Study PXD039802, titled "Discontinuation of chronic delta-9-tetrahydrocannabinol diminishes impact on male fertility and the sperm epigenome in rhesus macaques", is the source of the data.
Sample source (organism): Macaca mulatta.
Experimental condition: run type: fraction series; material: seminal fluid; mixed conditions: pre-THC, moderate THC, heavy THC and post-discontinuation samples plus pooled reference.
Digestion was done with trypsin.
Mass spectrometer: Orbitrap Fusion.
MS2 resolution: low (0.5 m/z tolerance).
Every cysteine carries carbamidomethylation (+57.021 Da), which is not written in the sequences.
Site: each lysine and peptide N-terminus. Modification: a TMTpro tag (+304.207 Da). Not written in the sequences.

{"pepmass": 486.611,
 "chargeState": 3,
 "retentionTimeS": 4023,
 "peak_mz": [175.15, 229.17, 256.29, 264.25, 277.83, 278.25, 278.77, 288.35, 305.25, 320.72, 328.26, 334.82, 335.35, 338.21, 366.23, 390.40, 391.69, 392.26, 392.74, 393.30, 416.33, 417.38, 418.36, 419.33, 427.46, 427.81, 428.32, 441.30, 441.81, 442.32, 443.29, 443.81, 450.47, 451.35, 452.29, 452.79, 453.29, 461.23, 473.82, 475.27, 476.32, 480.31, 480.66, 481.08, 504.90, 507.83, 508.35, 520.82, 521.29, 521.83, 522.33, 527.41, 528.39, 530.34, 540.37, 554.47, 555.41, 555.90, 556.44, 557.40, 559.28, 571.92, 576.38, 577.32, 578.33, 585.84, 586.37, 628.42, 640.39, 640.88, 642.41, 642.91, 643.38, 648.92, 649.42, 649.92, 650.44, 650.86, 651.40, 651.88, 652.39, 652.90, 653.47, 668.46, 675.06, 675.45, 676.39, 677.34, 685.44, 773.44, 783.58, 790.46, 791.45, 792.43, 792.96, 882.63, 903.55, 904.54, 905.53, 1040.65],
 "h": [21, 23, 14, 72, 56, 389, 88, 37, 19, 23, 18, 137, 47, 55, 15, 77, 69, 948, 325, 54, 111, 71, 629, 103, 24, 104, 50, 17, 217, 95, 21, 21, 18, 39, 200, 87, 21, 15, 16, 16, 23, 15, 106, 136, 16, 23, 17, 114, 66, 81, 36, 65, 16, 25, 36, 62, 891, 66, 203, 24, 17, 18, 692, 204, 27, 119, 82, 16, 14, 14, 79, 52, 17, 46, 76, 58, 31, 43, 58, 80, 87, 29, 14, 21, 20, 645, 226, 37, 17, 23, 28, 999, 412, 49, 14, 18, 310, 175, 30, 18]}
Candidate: IHLDVCQLR, firm, 99%
Chemical formula: C57[13C]7H109N17[15N]2O17S
Protein: Hexosyltransferase (B3GALNT1, F6UCJ0)
Position in protein: 295-303
Taxon: Macaca mulatta
Observed mass: 1456.811 Da
Annotation:
* 175.15 = y1
* 288.35 = y2
* 416.33 = y3
* 576.38 = y4
* 675.45 = y5
* 338.21 = y5^2
* 790.46 = y6
* 903.55 = y7
* 452.29 = y7^2
* 520.82 = y8^2
* 418.36 = b1
* 555.41 = b2
* 278.25 = b2^2
* 668.46 = b3
* 334.82 = b3^2
* 783.58 = b4
* 392.26 = b4^2
* 882.63 = b5
* 441.81 = b5^2
* 585.84 = b7^2
* 642.41 = b8^2
* 773.44 = y6-NH3
* 390.40 = a1
* 527.41 = a2
* 480.66 = prec-H2O^3
* 419.33 = b1 isotope
* 577.32 = y4 isotope
* 676.39 = y5 isotope
* 791.45 = y6 isotope
* 904.54 = y7 isotope